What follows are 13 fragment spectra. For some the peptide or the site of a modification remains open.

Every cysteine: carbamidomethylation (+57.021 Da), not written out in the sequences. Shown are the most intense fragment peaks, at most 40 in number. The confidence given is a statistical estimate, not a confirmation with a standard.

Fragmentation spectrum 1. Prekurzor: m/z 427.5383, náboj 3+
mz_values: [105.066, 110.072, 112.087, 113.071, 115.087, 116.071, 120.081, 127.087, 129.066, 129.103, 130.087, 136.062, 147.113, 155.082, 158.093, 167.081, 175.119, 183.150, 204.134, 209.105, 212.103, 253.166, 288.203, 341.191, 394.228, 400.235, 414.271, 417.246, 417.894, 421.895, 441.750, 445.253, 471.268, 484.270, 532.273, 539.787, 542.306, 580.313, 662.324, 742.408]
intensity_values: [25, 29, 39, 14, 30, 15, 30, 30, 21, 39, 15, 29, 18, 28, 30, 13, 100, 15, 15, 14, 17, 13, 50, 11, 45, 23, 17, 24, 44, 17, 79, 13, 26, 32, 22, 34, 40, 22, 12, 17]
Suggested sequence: SQS(ph)RPLDELR
ID confidence: highly likely
Competing matches: S(ph)QSRPLDELR - less likely
Monoisotopic mass: 1279.5922 Da; Intensity explained: 28%; Bonds covered: 5 of 9; Source protein: Uncharacterized protein (NCU04813, Q7S6M2); Order not fixed by the main ion series: S1-R4, P5-L6
Assigned peaks (first sequence): imm. R-NH3 112.087, y1-NH3 158.093, y1 175.119, y2 288.203, y3 417.246, y8-H3PO4²⁺ 484.270, y4 532.273, y6 742.408

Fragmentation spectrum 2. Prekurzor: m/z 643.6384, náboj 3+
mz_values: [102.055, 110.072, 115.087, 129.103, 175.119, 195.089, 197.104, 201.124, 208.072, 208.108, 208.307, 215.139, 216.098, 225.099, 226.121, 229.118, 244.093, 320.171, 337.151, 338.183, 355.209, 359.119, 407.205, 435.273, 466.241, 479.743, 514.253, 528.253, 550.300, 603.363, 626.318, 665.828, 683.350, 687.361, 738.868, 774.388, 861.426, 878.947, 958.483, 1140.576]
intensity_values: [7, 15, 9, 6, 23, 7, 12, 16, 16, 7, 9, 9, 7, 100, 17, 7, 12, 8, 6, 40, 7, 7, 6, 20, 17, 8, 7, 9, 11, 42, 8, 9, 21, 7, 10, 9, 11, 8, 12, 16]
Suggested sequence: SHLQPQLS(ph)PSSHDFLR
ID confidence: almost certain
Monoisotopic mass: 1927.8942 Da; Intensity explained: 61%; Bonds covered: 10 of 15; Source protein: Mitogen activated protein kinase kinase 2 (mek-2, V5ILY0); Order not fixed by the main ion series: S1-H2, P5-S8, F14-L15
Assigned peaks: imm. H 110.072, y1 175.119, a2 197.104, b2 225.099, int QP 226.121, b3-H2O 320.171, b3 338.183, y3 435.273, b4 466.241, y8²⁺ 479.743, y9-H3PO4²⁺ 514.253, y4 550.300, y12-H3PO4²⁺ 683.350, y5 687.361, y6 774.388, y7 861.426, y8 958.483, y10-H3PO4 1140.576

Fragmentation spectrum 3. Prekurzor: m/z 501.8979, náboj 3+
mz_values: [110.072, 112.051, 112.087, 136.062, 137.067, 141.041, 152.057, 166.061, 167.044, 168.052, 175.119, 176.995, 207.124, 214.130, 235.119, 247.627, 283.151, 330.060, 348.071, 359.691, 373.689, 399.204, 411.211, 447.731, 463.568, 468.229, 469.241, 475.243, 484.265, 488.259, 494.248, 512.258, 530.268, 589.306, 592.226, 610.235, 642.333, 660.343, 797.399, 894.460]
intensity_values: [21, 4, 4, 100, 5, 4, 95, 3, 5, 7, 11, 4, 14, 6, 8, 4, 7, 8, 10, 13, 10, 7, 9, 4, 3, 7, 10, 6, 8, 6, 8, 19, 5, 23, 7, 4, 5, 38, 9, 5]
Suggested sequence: RGS(ph)QTPHATQNAR
ID confidence: almost certain
Monoisotopic mass: 1502.6740 Da; Intensity explained: 39%; Bonds covered: 7 of 12; Source protein: Nuclear pore protein (NCU01702, Q7RVQ2); Order not fixed by the main ion series: R1-G2, S3-T5, Q10-A12
Assigned peaks: imm. H 110.072, imm. R-NH3 112.087, y1 175.119, b2 214.130, b3-H3PO4 283.151, b7-H3PO4²⁺ 373.689, y7²⁺ 399.204, b4-H3PO4 411.211, y8²⁺ 447.731, prec-H3PO4³⁺ 469.241, y4 488.259, b5-H3PO4 512.258, y5 589.306, b5-H2O 592.226, b5 610.235, y6-H2O 642.333, y6 660.343, y7 797.399, y8 894.460

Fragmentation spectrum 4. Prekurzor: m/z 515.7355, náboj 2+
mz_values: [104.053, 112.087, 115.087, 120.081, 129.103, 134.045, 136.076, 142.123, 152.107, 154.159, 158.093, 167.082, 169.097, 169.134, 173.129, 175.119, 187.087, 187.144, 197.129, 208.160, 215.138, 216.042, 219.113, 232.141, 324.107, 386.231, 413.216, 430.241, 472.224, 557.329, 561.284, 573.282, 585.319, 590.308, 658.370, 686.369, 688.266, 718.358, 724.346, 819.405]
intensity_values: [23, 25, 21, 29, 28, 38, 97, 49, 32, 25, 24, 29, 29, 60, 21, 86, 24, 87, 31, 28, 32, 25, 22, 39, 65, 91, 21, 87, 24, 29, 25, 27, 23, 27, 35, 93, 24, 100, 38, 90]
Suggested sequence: LTTRMT(ph)ID
ID confidence: highly likely
Monoisotopic mass: 1029.4566 Da; Intensity explained: 32%; Bonds covered: 2 of 7; Order not fixed by the main ion series: L1-T2, T3-I7
Assigned peaks: imm. M 104.053, imm. R-NH3 112.087, y1 134.045, a2 187.144, b2-H2O 197.129, b2 215.138, b5-H2O 585.319, b6-H3PO4 686.369, y6-H3PO4 718.358, y7-H3PO4 819.405

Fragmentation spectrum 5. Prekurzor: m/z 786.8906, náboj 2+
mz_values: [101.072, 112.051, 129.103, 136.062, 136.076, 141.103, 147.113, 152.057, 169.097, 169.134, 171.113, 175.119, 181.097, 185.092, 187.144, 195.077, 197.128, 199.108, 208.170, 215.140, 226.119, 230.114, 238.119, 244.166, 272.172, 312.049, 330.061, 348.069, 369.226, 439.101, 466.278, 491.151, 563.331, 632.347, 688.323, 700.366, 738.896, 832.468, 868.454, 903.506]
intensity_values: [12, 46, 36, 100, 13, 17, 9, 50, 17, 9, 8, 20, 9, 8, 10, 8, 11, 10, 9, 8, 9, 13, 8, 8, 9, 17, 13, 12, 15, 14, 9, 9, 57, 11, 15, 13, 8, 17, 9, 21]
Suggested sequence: ITTQQASIS(ph)PPPPR
ID confidence: more likely than not
Competing matches: ITTQQAS(ph)ISPPPPR - less likely
Source protein: Uncharacterized protein (NCU02101, Q7SDN2)
Assigned peaks (first sequence): imm. Q 101.072, y1 175.119, a2 187.144, b2-H2O 197.128, b2 215.140, y2 272.172, y3 369.226, y4 466.278, y5 563.331, y6-H3PO4 632.347, y8-H3PO4 832.468, y9-H3PO4 903.506

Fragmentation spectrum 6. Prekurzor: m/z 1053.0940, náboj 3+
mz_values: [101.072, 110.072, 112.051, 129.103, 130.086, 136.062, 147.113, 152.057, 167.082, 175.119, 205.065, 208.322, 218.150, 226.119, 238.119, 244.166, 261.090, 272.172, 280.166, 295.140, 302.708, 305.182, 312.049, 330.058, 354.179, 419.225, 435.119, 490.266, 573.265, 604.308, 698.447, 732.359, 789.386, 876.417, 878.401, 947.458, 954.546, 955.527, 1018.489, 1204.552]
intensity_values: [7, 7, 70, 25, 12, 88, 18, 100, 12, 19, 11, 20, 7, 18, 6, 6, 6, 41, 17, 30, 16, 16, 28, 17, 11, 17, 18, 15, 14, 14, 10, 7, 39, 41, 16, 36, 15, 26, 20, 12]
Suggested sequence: M(ox)GDDMEVDNAPLS(ph)PQQEDAAASGGANANSAK
ID confidence: highly likely
Competing matches: MGDDM(ox)EVDNAPLS(ph)PQQEDAAASGGANANSAK - less likely
Monoisotopic mass: 3156.2649 Da; Intensity explained: 38%; Bonds covered: 14 of 30; Source protein: Y14 protein (NCU03226, Q7SGU3); Order not fixed by the main ion series: M1-G2, M5-E17, D18-A19, G24-A25
Assigned peaks (first sequence): imm. Q 101.072, y1-H2O 129.103, y1-NH3 130.086, y1 147.113, b2 205.065, y2 218.150, y3 305.182, int PQQ 354.179, y4 419.225, b4 435.119, y5 490.266, y6 604.308, y8 732.359, y9 789.386, y10 876.417, y19-H3PO4²⁺ 878.401, y11 947.458, y12 1018.489, y14 1204.552

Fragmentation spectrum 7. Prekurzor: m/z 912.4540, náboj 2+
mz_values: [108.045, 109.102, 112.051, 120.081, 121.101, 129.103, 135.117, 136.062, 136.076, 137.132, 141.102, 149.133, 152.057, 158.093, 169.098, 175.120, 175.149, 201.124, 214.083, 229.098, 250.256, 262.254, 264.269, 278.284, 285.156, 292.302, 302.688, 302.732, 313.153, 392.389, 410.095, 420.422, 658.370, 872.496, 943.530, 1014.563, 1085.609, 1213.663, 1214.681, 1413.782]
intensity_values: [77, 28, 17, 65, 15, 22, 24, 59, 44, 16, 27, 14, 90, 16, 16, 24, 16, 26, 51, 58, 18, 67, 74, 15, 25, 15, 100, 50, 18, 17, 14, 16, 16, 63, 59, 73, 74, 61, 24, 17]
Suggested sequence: S(ph)GSVSLQAAATLNAGLQR
ID confidence: about even
Competing matches: SGS(ph)VSLQAAATLNAGLQR - about even
Source protein: Uncharacterized protein (NCU08695, Q7S855)
Assigned peaks (first sequence): y1-NH3 158.093, y1 175.120, b3-H3PO4 214.083, b4-H3PO4 313.153, y6 658.370, y8 872.496, y9 943.530, y10 1014.563, y11 1085.609, y12 1213.663, y14 1413.782

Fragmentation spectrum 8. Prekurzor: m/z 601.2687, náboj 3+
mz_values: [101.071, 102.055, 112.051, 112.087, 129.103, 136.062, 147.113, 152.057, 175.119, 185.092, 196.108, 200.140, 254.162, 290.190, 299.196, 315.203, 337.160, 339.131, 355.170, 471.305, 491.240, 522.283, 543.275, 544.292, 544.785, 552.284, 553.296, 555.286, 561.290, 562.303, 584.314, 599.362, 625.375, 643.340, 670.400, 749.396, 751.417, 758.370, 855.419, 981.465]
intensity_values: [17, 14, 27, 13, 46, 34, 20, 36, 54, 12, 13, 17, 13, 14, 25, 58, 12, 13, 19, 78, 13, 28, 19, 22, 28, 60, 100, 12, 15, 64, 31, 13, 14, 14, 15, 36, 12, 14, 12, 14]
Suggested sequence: unidentified

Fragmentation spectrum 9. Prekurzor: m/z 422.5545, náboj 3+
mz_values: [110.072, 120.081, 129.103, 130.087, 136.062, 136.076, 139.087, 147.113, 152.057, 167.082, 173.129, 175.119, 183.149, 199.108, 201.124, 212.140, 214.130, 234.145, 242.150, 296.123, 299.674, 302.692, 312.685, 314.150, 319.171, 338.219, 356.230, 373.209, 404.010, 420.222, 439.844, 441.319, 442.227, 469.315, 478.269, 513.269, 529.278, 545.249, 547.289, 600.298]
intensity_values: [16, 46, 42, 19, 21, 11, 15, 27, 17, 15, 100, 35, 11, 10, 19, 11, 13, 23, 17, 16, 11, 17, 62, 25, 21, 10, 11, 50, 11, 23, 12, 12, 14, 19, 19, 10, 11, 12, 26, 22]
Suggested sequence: KVQIVSAS(ph)PEK
ID confidence: highly likely
Monoisotopic mass: 1264.6428 Da; Intensity explained: 27%; Bonds covered: 4 of 10; Source protein: Transcriptional regulatory protein DEP1 (NCU09130, Q7S2L8); Order not fixed by the main ion series: K1-Q3, V5-S8, P9-E10
Assigned peaks: y1-H2O 129.103, y1-NH3 130.087, y1 147.113, b3-H2O 338.219, b3 356.230, y3 373.209, a4 441.319, y4-H3PO4 442.227, b4 469.315, y5-H3PO4 513.269, y6-H3PO4 600.298

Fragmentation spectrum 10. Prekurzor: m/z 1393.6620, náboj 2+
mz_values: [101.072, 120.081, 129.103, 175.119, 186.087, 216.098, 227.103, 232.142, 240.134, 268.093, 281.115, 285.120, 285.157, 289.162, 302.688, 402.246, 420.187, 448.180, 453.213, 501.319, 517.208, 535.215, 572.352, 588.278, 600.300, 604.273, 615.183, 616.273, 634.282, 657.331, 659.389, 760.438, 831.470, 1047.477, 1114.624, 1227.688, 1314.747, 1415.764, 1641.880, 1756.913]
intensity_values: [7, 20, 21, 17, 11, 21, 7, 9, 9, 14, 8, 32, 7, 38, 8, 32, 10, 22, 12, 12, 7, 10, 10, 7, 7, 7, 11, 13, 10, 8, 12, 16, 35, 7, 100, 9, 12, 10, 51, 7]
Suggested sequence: SQS(ph)YSVGQLDPETSLPSVATSAVLGGR
ID confidence: more likely than not
Competing matches: SQSYS(ph)VGQLDPETSLPSVATSAVLGGR - less likely
Source protein: PSP1 domain-containing protein (NCU01777, Q1K5Q2)
Assigned peaks (first sequence): imm. Q 101.072, y1 175.119, int GQ 186.087, b2 216.098, int PE 227.103, y2 232.142, b3-H3PO4 285.120, int VGQ 285.157, y3 289.162, y4 402.246, b4-H3PO4 448.180, y5 501.319, b5-H3PO4 535.215, y6 572.352, b5-H2O 615.183, b6-H3PO4 634.282, y7 659.389, y8 760.438, y9 831.470, b10-H3PO4 1047.477, y12 1114.624, y14 1314.747, y17 1641.880, y18 1756.913

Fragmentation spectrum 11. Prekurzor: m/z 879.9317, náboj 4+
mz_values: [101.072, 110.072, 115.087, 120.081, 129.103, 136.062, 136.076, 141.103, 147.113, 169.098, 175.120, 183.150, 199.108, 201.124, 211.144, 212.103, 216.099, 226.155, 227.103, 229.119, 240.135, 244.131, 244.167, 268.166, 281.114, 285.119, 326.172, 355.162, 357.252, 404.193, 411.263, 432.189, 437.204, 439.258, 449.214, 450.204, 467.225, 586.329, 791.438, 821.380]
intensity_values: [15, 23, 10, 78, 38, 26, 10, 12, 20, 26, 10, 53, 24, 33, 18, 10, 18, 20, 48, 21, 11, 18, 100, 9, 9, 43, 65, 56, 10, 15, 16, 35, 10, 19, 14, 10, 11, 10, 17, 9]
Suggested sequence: TNSFPNGPT(ph)PEQPIDIFPAVTHFTDAITALPK
ID confidence: about even
Competing matches: TNS(ph)FPNGPTPEQPIDIFPAVTHFTDAITALPK - less likely
Assigned peaks (first sequence): imm. Q 101.072, imm. H 110.072, imm. F 120.081, y1-H2O 129.103, y1 147.113, b2 216.099, y2-H2O 226.155, y2 244.167, int PAV 268.166, b3-H2O 285.119, int PID 326.172, int PEQ 355.162, y3 357.252, y4-NH3 411.263, b4-H2O 432.189, int PIDI 439.258, b4 450.204, int PIDIF 586.329, y15²⁺ 791.438

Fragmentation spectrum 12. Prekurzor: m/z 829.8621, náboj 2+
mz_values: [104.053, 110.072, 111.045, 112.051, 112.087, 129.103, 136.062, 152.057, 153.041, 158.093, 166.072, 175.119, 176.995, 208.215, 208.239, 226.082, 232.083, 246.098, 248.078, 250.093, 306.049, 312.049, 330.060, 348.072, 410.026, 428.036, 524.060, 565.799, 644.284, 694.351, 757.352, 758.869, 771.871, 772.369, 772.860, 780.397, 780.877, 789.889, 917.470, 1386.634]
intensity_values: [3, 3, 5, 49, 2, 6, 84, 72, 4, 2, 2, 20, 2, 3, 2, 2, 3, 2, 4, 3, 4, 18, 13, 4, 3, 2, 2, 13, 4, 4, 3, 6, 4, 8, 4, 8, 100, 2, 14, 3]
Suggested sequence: MS(ph)TEGRPTTSQVER
ID confidence: about even
Competing matches: MST(ph)EGRPTTSQVER - less likely
Assigned peaks (first sequence): imm. M 104.053, imm. R-NH3 112.087, y1-NH3 158.093, y1 175.119, y10²⁺ 565.799, b6-H3PO4 644.284, prec-H3PO4²⁺ 780.877, y8 917.470, b13-H3PO4 1386.634

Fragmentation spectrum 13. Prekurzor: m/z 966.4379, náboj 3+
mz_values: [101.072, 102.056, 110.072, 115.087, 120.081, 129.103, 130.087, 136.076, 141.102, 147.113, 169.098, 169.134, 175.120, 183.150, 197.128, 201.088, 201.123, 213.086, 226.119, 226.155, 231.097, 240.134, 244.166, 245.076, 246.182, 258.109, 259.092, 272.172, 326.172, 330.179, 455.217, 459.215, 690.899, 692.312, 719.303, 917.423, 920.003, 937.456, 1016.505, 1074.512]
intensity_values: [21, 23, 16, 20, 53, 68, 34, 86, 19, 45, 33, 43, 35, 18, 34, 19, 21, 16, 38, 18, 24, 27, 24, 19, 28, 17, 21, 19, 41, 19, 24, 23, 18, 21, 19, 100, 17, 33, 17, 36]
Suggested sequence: GSS(ph)PDLAVSLPVEEYQEVPQAEESEK
ID confidence: less likely
Competing matches: GSSPDLAVSLPVEEY(ph)QEVPQAEESEK - less likely; GSSPDLAVS(ph)LPVEEYQEVPQAEESEK - less likely; GS(ph)SPDLAVSLPVEEYQEVPQAEESEK - less likely
Assigned peaks (first sequence): imm. Q 101.072, imm. E 102.056, y1-H2O 129.103, y1-NH3 130.087, imm. Y 136.076, y1 147.113, int PDL 326.172, int PVEE 455.217, y8²⁺ 459.215, y6 692.312, y8 917.423

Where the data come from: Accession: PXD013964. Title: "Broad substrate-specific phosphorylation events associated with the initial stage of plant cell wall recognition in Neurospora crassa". Organism: Neurospora crassa. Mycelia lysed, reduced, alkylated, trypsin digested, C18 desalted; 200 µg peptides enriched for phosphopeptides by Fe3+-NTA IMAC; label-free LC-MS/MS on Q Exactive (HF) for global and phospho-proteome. Digested with trypsin.